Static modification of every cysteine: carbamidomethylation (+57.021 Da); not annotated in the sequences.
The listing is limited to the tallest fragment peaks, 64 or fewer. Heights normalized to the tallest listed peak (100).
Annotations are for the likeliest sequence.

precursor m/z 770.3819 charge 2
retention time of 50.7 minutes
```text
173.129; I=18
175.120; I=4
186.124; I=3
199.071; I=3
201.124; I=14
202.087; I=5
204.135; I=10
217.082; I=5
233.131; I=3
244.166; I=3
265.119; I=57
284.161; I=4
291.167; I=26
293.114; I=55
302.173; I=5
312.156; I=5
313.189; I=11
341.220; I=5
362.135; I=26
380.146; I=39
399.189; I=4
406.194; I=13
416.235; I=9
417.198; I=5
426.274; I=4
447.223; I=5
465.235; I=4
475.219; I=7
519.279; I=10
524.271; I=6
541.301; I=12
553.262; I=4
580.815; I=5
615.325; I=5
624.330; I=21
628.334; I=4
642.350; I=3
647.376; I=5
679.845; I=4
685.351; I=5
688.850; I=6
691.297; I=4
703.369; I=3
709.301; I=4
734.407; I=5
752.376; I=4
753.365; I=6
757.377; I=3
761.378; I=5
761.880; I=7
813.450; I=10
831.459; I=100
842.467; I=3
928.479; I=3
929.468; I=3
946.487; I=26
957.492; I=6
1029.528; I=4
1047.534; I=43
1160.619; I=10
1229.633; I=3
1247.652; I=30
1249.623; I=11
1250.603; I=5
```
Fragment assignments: 204.135 y2 +GK, 291.167 y3 +S, 406.194 y4 +D, 519.279 y5 +L, 647.376 y6 +K, 734.407 y7 +S, 831.459 y8 +P, 416.235 y8++, 946.487 y9 +D, 1047.534 y10 +T, 524.271 y10++, 1160.619 y11 +L, 580.815 y11++, 1247.652 y12 +S, 624.330 y12++, 688.850 y13++ +E, 293.114 b2 +YE, 380.146 b3 +S, 709.301 b6 +LTD, 186.124 y2-H2O, 813.450 y8-H2O, 928.479 y9-H2O, 929.468 y9-NH3, 465.235 y9-NH3++, 1029.528 y10-H2O, 1229.633 y12-H2O, 615.325 y12-H2O++, 679.845 y13-H2O++, 362.135 b3-H2O, 475.219 b4-H2O, 691.297 b6-H2O, 265.119 a2, 761.378 parent-H2O++, 173.129 int(SL-CO), 199.071 int(ES-H2O), 201.124 int(SL), 217.082 int(ES), 284.161 int(SLT-H2O), 302.173 int(SLT), 313.189 int(PSK), 417.198 int(SLTD), 426.274 int(PSKL), 541.301 int(PSKLD), 628.334 int(PSKLDS), 761.880 parent-H2O++ iso1
Leading candidate: YESLTDPSKLDSGK (confidence 99%)
Modifications: none | Formula: C66H106N16O26 | Precursor mass error: +1.8 ppm | Matched intensity: 88% | Bond coverage: 12 of 13 | Stretches of unproven order: G13-K14

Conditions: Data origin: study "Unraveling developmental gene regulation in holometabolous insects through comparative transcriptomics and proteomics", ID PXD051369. Sample species: Bombyx mori. The sample: material: whole animal; time: pupa, day 3 post-pupation; stage: pupa. Proteins were subjected to digestion with trypsin. Fragmentation: HCD; instrument: Orbitrap Exploris 480.